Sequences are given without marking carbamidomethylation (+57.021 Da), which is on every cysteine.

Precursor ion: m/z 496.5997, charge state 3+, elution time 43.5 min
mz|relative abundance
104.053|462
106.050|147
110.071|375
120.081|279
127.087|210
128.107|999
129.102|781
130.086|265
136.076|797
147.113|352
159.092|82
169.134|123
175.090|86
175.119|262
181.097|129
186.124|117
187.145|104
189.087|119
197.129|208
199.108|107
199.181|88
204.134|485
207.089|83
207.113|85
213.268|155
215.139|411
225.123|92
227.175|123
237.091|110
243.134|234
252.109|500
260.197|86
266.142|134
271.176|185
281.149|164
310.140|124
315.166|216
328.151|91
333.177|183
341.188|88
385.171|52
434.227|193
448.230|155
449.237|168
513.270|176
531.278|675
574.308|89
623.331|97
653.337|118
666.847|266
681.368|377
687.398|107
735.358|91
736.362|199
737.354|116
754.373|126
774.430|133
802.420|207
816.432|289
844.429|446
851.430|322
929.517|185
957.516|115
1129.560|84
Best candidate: (ac)-LSNRPAYLPTEGK (0.85)
Error: -0.5 ppm | Matched intensity: 58% | Protein match: F-actin cross-linking protein (DPMN_090261, A0A9D4KXE1) | Protein positions: 346-358 | Precursor neutral mass: 1486.777 Da
Fragment matches: {"128.107": "a1", "129.102": "y1-H2O", "130.086": "y1-NH3", "136.076": "immonium Y", "147.113": "y1", "181.097": "int PT-H2O", "186.124": "y2-H2O", "199.108": "int PT", "204.134": "y2", "215.139": "a2", "225.123": "b2-H2O", "243.134": "b2", "266.142": "y5(2+)", "310.140": "int PTE-H2O", "315.166": "y3-H2O", "328.151": "int PTE", "333.177": "y3", "341.188": "b6(2+)", "385.171": "int PTEG", "434.227": "y4", "531.278": "y5", "623.331": "y11(2+)", "666.847": "y12(2+)", "681.368": "b6", "816.432": "a7", "844.429": "b7", "929.517": "a8", "957.516": "b8"}

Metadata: The sample originates from Dreissena polymorpha. The peptides result from digestion with trypsin. The measurements were made on Q Exactive.